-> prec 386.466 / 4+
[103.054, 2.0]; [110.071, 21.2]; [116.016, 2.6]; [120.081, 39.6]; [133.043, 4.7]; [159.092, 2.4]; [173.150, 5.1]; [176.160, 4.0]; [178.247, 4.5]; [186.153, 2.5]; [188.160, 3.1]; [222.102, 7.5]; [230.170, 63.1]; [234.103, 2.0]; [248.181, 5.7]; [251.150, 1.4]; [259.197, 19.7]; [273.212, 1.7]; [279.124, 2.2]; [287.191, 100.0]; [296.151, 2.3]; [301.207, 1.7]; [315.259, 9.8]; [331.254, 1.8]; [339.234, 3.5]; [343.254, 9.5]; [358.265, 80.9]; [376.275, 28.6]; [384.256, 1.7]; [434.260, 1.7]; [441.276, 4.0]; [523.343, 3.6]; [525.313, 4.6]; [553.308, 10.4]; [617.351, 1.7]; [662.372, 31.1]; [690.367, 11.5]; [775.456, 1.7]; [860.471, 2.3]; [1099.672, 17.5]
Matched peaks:
- y1, 376.275
- y2, 523.343
- b2, 553.308
- b3, 690.367
- b5, 860.471
- y1-H2O, 358.265
- a1, 339.234
- a2, 525.313
- a3, 662.372
- H immonium, 110.071
- F immonium, 120.081
- C(cam) immonium, 133.043
- W immonium, 159.092
- cleaved tag, 230.170
Suggested sequence: (+229.16)-HWHLGC(+57.02)FK(+229.16)
ID confidence: very high
Other contenders: n/a
Modifications: a TMT 6/10/11-plex tag on the N-terminus, carbamidomethylation on C6 and a TMT 6/10/11-plex tag on K8
Chemical formula: C67[13C]8H109N17[15N]2O14S
Matched intensity: 59%
Backbone bonds with an ion: 5 of 7
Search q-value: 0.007
Source protein: Actin-binding LIM protein 2 (ABLIM2, Q6H8Q1)
Residues: 172-179
Organism: Homo sapiens
Precursor neutral mass: 1541.835 Da
Order not shown by the fragments: H1-W2, L4-G5

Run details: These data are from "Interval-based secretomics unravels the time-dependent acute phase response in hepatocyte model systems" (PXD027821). The sample under study is from Homo sapiens. Experimental condition: material: secretome (cell culture supernatant). The sample was digested using trypsin. MS/MS acquired on Q Exactive.